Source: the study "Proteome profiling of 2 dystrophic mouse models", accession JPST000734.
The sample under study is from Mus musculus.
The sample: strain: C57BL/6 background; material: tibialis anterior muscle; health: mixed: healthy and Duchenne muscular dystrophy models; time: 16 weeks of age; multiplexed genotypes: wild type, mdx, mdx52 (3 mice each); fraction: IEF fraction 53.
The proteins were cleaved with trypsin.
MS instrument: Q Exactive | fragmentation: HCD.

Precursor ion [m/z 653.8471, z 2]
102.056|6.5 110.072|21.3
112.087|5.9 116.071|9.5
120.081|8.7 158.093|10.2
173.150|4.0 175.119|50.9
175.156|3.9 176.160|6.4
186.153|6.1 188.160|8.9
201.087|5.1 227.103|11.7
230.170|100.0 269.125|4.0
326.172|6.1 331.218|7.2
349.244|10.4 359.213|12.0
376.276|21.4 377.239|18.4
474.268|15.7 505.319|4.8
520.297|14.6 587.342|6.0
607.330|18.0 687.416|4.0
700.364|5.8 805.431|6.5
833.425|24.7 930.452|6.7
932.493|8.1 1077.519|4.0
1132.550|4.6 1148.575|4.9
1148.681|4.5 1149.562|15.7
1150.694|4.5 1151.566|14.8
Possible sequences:
* (+229.16)-FE(+14.02)SPEVAER (0.90)
PTMs: a TMT 6/10/11-plex tag on the N-terminus and methylation on E2 | Molecular formula: C55[13C]4H92N13[15N]O19 | Precursor mass error: +2.2 ppm | Share of listed intensity explained: 63% | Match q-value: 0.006 | Source protein: Heterogeneous nuclear ribonucleoprotein M (Hnrnpm, Q9D0E1) | Protein positions: 698-706 | Species: Mus musculus | Observed mass: 1305.680 Da
Assigned peaks: 175.12 (y1 +R); 474.27 (y4 +VAE); 700.36 (y6 +PE); 930.45 (y8 +E(+14.02)S); 377.24 (b1 +(+229.16)-F); 520.30 (b2 +E(+14.02)); 607.33 (b3 +S); 833.43 (b5 +PE); 932.49 (b6 +V); 158.09 (y1-NH3); 349.24 (a1); 805.43 (a5); 326.17 (internal-PEV); 102.06 (Imm-E); 112.09 (Imm-R-NH3); 120.08 (Imm-F); 230.17 (intact tag)